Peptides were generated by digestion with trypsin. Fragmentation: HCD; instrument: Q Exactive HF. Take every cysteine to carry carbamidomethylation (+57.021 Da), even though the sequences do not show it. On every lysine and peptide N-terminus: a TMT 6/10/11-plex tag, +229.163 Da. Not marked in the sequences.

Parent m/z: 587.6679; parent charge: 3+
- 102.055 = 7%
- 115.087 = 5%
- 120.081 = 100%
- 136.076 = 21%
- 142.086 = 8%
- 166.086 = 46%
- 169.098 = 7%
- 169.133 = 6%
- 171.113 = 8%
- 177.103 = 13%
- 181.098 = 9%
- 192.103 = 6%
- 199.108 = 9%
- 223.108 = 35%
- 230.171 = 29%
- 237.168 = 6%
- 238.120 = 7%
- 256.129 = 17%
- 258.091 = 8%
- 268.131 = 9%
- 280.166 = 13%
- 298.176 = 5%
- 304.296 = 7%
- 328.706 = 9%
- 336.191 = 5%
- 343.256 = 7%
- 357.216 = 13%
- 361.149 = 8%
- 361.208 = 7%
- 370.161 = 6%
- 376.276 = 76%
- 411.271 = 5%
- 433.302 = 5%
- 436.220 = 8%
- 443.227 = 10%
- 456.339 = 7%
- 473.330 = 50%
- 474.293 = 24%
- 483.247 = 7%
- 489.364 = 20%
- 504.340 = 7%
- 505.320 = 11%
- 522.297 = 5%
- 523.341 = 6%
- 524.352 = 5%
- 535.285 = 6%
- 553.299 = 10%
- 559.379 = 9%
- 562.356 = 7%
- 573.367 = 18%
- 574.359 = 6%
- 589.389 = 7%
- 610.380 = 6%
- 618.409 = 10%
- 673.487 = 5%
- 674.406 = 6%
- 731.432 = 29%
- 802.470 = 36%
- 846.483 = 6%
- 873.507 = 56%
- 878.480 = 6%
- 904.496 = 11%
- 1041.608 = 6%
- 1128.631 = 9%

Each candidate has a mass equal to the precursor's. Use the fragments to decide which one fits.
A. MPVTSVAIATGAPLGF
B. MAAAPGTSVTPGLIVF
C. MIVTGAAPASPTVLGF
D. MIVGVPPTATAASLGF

Pick C, MIVTGAAPASPTVLGF. Matched b and y ions per candidate: 5 for A, 2 for B, 12 for C and 6 for D.

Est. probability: 0.99
Peak labels: {"120.08": "imm. F", "873.51": "b7", "166.09": "y1", "802.47": "b6", "223.11": "y2", "230.17": "cleaved tag", "731.43": "b5", "474.29": "b2", "573.37": "b3", "256.13": "PAS internal", "280.17": "PTV-H2O internal", "553.30": "PASPTV internal", "181.10": "PT-H2O internal", "199.11": "PT internal", "1128.63": "b10", "171.11": "LG internal", "169.10": "AP internal", "361.21": "b1", "238.12": "PAS-H2O internal", "1041.61": "b9", "674.41": "b4", "336.19": "y3", "298.18": "PTV internal"}